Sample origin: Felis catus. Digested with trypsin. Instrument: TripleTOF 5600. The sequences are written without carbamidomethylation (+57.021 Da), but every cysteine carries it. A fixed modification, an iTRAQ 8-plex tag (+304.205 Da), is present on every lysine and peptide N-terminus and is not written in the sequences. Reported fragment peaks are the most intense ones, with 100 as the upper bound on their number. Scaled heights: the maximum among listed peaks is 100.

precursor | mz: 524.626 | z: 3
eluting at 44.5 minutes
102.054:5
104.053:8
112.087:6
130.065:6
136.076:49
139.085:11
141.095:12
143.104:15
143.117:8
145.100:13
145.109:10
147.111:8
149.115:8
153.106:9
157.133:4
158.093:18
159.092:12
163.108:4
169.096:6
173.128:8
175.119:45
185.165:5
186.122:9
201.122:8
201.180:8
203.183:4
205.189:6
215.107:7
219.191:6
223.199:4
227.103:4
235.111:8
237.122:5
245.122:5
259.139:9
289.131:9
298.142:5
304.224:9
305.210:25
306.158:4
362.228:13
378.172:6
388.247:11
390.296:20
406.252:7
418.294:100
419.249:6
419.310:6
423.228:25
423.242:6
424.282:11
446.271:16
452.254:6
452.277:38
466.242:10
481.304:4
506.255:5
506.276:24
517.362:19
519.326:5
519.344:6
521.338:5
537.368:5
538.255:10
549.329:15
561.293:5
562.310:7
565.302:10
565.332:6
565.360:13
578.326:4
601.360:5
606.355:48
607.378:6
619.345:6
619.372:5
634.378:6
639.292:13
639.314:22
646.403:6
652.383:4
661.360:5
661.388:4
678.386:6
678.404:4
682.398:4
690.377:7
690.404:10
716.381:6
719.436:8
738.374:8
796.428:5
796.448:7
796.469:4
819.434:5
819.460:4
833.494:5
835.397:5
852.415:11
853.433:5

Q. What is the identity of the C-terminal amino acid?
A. Arginine, R.

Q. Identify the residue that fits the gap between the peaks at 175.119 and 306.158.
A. A residue mass of 131.040, that of methionine (M), matches the observed gap of 131.039.

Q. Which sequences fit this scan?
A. FLSTEAISIMR
Confidence in the match: 0.99
Competing matches: none

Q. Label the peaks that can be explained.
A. 175.119 (y1) | 306.158 (y2) | 419.249 (y3) | 506.276 (y4) | 619.372 (y5) | 690.404 (y6) | 819.434 (y7) | 452.277 (b1) | 565.360 (b2) | 158.093 (y1-NH3) | 289.131 (y2-NH3) | 601.360 (y5-H2O) | 634.378 (b3-H2O) | 424.282 (a1) | 537.368 (a2) | 102.054 (immonium E) | 104.053 (immonium M) | 112.087 (immonium R-NH3)